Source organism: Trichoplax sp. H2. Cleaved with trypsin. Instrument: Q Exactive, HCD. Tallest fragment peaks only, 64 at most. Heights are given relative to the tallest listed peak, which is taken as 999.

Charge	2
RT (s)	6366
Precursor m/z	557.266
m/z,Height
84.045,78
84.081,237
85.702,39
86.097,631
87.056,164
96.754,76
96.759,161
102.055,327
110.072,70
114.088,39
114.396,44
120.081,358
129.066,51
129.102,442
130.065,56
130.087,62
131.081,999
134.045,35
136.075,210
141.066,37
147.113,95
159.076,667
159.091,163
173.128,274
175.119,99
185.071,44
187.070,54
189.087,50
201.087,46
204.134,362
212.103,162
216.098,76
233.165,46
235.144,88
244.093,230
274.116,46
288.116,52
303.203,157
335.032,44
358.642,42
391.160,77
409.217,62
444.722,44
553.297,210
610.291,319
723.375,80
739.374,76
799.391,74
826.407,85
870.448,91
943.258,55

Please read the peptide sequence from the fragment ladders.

The precursor has m/z 557.266 and charge 2+, which gives a neutral mass of 1112.517 Da.

y series, C-terminal end first, starting from the mass of water plus a proton (19.018):
y1 147.113: +128.095 = K
y2 204.134: +57.021 = G
y3 303.203: +99.069 = V
y5 553.297: +250.094 = a gap consistent with S + Y
y6 739.374: +186.077 = W
y7 826.407: +87.033 = S
How far from the last y ion to MH+? 287.12 = a gap consistent with T + W

b ladder, read from the N-terminal end, beginning with a proton (1.007):
b2 159.076: +158.069 = a gap consistent with A + S, or G + T
b3 288.116: +129.040 = E

Result: [gap 158.069]ESW[gap 250.094]VGK, incomplete where a mass is shown.

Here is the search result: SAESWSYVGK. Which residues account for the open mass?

SA accounts for the 158.069 gap (calc. 158.069).
SY accounts for the 250.094 gap (calc. 250.095).
Whole peptide: calculated 1112.514 Da, measured 1112.517.

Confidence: 99%
Ions assigned:
84.045: immonium E-H2O
84.081: immonium K-NH3
102.055: immonium E
129.102: y1-H2O
130.087: y1-NH3
131.081: a2
136.075: immonium Y
141.066: b2-H2O
147.113: y1
159.076: b2
159.091: immonium W
204.134: y2
288.116: b3
303.203: y3
553.297: y5
739.374: y6
826.407: y7